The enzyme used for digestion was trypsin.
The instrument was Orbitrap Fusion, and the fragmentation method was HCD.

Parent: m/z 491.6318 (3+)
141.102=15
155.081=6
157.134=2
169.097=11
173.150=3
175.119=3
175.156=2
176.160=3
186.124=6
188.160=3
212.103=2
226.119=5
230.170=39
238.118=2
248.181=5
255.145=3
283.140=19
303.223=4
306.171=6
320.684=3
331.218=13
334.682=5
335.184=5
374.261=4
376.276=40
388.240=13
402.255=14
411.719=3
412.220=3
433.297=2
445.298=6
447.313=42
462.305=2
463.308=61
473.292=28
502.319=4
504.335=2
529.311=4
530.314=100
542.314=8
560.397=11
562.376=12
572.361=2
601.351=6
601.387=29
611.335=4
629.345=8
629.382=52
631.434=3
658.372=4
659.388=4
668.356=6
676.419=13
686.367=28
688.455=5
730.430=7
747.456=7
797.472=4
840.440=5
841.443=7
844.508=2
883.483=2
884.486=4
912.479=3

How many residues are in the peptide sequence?
11 residues.

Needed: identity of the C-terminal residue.
Lysine, symbol K.

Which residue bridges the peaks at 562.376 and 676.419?
Spacing 114.043 -> asparagine (N), residue mass 114.043.

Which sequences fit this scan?
(+229.16)-TAAGVPANVSK(+229.16) (near certain)

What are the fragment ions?
PA-28 internal	141.102
PA internal	169.097
tag ion	230.170
PAN internal	283.140
a1	303.223
b1	331.218
a2	374.261
y1	376.276
b2	402.255
a3	445.298
y2	463.308
b3	473.292
a4	502.319
b4	530.314
y3	562.376
a5	601.387
b5	629.382
y4-17	659.388
y4	676.419
y5-17	730.430
y5	747.456
b7	797.472
y6	844.508

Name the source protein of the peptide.
RALBP1 associated Eps domain containing 1 (Reps1, A0ABK0LDV5), residues 681 to 691.

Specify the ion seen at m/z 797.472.
m/z 797.472 is assigned as b7, that is, the first 7 residues (TAAGVPA), charge 1+.

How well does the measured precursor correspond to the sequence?
The deviation from the calculated m/z of 491.6328 is -1.9 ppm.

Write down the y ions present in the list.
y1, y2, y3, y4, y5 and y6.